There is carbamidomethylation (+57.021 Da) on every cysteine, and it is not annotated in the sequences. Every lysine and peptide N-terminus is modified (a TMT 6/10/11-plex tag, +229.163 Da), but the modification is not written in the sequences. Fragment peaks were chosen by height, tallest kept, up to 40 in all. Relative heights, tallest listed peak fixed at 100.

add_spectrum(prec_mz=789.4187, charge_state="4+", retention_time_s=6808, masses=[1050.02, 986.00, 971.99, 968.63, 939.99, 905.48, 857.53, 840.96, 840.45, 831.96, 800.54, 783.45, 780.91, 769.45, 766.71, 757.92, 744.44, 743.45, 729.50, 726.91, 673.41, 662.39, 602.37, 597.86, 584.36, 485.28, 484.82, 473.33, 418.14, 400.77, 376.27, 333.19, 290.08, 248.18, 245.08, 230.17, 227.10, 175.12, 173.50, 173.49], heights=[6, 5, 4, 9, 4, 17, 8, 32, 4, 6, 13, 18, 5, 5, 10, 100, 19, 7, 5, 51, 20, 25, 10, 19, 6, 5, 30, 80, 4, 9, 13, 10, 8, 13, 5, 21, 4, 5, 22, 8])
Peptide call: KAAAPAPEEELDECEQALAAEPK - very strong
Intensity explained: 68%
Bond coverage: 16 of 22
Order not shown by the fragments: K1-A3, P5-A6, P7-E8, C14-E15, Q16-A17
Peaks accounted for:
473.33,y2
726.91,b10^2
840.96,b12^2
484.82,b6^2
662.39,b9^2
230.17,tag ion
673.41,y4
744.44,y5
597.86,b8^2
783.45,b11^2
905.48,b13^2
376.27,y1
800.54,b4
602.37,y3
400.77,b4^2
968.63,b6
857.53,y6
290.08,internal EC
1050.02,b15^2
831.96,b12-18^2
584.36,y3-18
245.08,internal DE
729.50,b3
418.14,internal CEQ
227.10,internal PE

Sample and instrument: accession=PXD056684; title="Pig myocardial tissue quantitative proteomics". Sample source (organism): Sus scrofa domesticus. The digestion used trypsin. Mass spectrometer: Orbitrap Fusion. Fragmentation method: HCD.